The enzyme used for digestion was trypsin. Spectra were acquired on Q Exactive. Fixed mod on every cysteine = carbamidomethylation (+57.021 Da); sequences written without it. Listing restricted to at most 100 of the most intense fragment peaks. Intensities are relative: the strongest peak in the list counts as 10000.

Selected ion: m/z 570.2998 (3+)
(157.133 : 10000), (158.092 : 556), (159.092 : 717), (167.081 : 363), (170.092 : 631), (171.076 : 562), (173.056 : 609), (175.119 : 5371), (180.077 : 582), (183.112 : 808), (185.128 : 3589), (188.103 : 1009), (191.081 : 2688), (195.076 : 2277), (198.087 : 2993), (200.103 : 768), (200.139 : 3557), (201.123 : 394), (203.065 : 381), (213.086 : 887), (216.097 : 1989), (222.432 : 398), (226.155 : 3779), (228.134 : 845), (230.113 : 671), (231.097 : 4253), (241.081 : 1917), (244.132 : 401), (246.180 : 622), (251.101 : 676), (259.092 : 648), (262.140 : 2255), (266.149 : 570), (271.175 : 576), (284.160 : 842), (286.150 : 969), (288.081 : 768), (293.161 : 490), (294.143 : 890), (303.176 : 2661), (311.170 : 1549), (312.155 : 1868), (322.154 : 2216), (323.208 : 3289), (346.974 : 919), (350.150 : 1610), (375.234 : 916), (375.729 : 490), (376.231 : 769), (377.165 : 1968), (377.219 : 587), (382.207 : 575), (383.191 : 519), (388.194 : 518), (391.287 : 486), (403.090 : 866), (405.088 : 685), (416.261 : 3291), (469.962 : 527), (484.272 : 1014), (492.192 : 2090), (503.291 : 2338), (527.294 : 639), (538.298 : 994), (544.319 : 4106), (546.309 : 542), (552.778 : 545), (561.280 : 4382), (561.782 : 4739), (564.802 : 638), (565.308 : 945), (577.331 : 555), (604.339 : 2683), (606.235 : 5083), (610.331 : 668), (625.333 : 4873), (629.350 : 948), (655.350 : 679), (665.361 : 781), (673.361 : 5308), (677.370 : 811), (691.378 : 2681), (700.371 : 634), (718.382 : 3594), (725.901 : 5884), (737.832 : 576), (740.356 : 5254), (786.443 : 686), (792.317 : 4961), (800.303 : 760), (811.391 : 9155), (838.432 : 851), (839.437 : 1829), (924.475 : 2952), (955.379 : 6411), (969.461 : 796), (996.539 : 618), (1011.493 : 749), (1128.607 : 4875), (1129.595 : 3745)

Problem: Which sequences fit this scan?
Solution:
1. EEPPKPGSTLEQLQR (confidence 0.99)

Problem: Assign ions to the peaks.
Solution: y1 = 175.119; y2 = 303.176; y3 = 416.261; y4 = 544.319; y5 = 673.361; y6 = 786.443; y10 = 1128.607; y10(2+) = 564.802; y12(2+) = 677.370; y13(2+) = 725.901; y13(3+) = 484.272; b2 = 259.092; y1-NH3 = 158.092; y2-NH3 = 286.150; y4-NH3 = 527.294; y5-H2O = 655.350; b2-H2O = 241.081; a2 = 231.097; int(PPK) = 323.208
Probably co-isolated: AIYWNDDDK [z=2] - b2 = 185.128; y2 = 262.140; y3 = 377.165; y4 = 492.192; y5 = 606.235; y6 = 792.317; y7 = 955.379